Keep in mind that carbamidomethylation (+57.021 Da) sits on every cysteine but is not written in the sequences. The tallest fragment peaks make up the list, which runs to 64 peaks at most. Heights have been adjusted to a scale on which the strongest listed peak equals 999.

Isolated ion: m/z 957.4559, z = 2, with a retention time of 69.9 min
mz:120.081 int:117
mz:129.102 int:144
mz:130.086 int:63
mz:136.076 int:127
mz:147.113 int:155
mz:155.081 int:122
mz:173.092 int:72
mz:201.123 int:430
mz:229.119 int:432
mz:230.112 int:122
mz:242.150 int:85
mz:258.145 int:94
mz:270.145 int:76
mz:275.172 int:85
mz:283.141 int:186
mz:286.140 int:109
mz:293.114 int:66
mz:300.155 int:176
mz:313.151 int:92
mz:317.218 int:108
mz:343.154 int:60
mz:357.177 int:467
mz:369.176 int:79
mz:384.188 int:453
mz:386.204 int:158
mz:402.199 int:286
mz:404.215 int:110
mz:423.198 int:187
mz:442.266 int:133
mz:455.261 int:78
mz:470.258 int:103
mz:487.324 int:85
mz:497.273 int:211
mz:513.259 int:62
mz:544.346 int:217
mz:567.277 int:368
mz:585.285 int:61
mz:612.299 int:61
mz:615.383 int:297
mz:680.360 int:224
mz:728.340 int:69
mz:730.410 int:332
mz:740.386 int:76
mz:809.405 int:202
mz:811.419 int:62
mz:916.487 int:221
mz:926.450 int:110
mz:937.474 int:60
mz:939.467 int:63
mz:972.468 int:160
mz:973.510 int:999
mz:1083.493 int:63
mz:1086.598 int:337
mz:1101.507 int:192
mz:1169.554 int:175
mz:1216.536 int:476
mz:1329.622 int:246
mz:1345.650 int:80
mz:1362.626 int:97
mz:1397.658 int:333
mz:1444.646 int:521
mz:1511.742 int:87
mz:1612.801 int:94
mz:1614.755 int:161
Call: DLAGLDLDEYELYEQK
Certainty: 0.99
Modifications: none; Elemental formula: C85H128N18O32; Mass error: +1.6 ppm; Explained intensity: 48%
Interpreted peaks:
y1-18	129.102
y1-17	130.086
immonium Y	136.076
y1	147.113
a2	201.123
b2	229.119
int(LAG)	242.150
y2-17	258.145
y2	275.172
int(GLD)	286.140
int(EY)	293.114
b3	300.155
b4	357.177
y3-18	386.204
y3	404.215
a5	442.266
b5	470.258
y4	567.277
b6	585.285
y5	680.360
y6	809.405
y7	972.468
y8-18	1083.493
y8	1101.507
y9	1216.536
y10	1329.622
y11	1444.646
y13	1614.755

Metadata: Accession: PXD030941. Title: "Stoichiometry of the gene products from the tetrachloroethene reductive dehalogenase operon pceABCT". The proteins had been digested by trypsin. MS instrument: Orbitrap Exploris 480.